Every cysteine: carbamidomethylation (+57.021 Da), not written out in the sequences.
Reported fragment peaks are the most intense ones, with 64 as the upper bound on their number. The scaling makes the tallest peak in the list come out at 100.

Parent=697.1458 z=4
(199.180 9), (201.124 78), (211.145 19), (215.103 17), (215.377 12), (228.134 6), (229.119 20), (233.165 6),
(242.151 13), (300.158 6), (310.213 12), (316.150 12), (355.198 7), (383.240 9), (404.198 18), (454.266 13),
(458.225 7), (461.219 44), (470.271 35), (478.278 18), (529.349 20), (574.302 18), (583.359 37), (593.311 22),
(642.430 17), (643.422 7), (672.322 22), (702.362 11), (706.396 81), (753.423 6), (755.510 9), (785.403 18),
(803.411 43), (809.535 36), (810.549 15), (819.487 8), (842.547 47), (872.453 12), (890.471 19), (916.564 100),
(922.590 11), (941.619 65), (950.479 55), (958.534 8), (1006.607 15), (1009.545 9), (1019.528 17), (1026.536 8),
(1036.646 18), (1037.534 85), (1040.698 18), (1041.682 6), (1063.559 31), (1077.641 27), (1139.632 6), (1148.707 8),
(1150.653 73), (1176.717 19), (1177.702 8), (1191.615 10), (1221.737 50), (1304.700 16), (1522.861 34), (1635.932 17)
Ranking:
1. DIAVGHIPSFILSDVANNLLIISHVK, 99%
PTMs: none
Chemical formula: C128H209N33O36
Calculated mass: 2784.5538 Da
Mass error: +0.1 ppm
Intensity explained: 40%
Bond coverage: 14 of 25
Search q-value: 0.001
Species: Danio rerio
Fragment annotation:
| m/z | ion |
|---|---|
| 1037.534 | b10 |
| 706.396 | b7 |
| 201.124 | a2 |
| 1221.737 | y11 |
| 583.359 | y5 |
| 809.535 | y7 |
| 470.271 | y4 |
| 1522.861 | y14 |
| 593.311 | b6 |
| 229.119 | b2 |
| 890.471 | b9 |
| 1036.646 | y9 |
| 1635.932 | y15 |
| 1019.528 | b10-H2O |
| 316.150 | int(LSD) |
| 872.453 | b9-H2O |
| 1009.545 | a10 |
| 383.240 | y3 |
| 300.158 | b3 |
| 228.134 | int(AVG) |
| 753.423 | y14-NH3++ |

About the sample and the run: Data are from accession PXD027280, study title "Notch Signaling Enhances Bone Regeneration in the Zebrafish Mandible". organism=Danio rerio. The sample: material: regenerating mandible tissue. Protease for the digest: trypsin. The mass spectrometer was Q Exactive HF. These are deconvoluted peaks, so an ion of higher charge, the precursor included, can appear at its 1+ m/z.